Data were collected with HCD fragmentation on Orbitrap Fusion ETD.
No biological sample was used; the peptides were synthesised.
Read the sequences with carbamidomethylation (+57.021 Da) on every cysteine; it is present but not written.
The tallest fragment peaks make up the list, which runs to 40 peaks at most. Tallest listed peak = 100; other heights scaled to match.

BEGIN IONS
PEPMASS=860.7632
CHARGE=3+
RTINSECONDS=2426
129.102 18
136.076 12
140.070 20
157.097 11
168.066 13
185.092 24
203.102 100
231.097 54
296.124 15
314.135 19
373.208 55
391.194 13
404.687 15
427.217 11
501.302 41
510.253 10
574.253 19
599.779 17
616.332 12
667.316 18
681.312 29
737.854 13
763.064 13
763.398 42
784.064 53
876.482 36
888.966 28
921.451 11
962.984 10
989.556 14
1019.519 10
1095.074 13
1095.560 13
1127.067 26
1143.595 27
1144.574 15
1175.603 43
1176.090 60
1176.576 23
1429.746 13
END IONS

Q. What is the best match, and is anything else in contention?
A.
#1 TEPSEIM[Oxidation]PHIYNYLIFDKPEK (confidence 99%)

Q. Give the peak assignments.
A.
- a2+, 203.102
- y19++ isotope, 1176.090
- y3+, 373.208
- b2+, 231.097
- y19+++, 784.064
- y19++, 1175.603
- y6+, 763.398
- y4+, 501.302
- y7+, 876.482
- y14++, 888.966
- y19-CH4SO++, 1143.595
- y18++, 1127.067
- PS internal, 185.092
- y19++ 2nd isotope, 1176.576
- EPS internal, 314.135
- PSEIM[Oxidation] internal, 574.253
- y1-H2O+, 129.102
- EPS-H2O internal, 296.124
- y8+, 989.556
- y18-CH4SO++ isotope, 1095.560
- y11+, 1429.746
- y18-CH4SO++, 1095.074
- IYN internal, 391.194
- imm(Y), 136.076
- y5+, 616.332
- PSEI internal, 427.217
- PS-CO internal, 157.097